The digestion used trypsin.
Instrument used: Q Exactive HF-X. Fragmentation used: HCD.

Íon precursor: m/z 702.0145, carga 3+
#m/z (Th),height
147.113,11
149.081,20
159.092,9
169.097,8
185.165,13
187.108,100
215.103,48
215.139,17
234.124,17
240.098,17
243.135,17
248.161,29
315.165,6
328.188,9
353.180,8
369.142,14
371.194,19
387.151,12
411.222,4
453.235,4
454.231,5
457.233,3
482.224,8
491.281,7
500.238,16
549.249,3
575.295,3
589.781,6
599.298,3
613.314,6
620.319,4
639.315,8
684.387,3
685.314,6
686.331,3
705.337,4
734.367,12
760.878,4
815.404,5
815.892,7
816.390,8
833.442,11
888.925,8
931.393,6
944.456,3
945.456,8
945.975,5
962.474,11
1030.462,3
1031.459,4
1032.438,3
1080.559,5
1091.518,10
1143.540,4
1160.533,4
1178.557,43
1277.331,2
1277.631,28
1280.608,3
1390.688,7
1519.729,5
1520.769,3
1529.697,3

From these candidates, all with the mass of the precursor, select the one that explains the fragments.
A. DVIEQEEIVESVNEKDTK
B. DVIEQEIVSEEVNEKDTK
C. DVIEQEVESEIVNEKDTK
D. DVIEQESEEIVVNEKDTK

Best fit: B
b and y ions matched in the spectrum: 13 for A, 19 for B, 13 for C and 13 for D.

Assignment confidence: confident
Explained peaks:
| m/z | ion |
|---|---|
| 147.11 | y1 |
| 187.11 | a2 |
| 215.10 | b2 |
| 215.14 | IE-CO internal |
| 243.14 | IE internal |
| 248.16 | y2 |
| 328.19 | b3 |
| 353.18 | IEQ-H2O internal |
| 369.14 | EQE-H2O internal |
| 371.19 | IEQ internal |
| 387.15 | EQE internal |
| 457.23 | b4 |
| 491.28 | y4 |
| 500.24 | IEQE internal |
| 589.78 | y10 2+ |
| 620.32 | y5 |
| 639.32 | y11 2+ |
| 734.37 | y6 |
| 815.40 | y14-H2O 2+ |
| 815.89 | y14-NH3 2+ |
| 816.39 | y14-NH3 2+ 13C |
| 833.44 | y7 |
| 888.93 | y15 2+ |
| 944.46 | y8-H2O |
| 945.46 | y16 2+ |
| 962.47 | y8 |
| 1091.52 | y9 |
| 1160.53 | y10-H2O |
| 1178.56 | y10 |
| 1277.63 | y11 |
| 1390.69 | y12 |
| 1519.73 | y13 |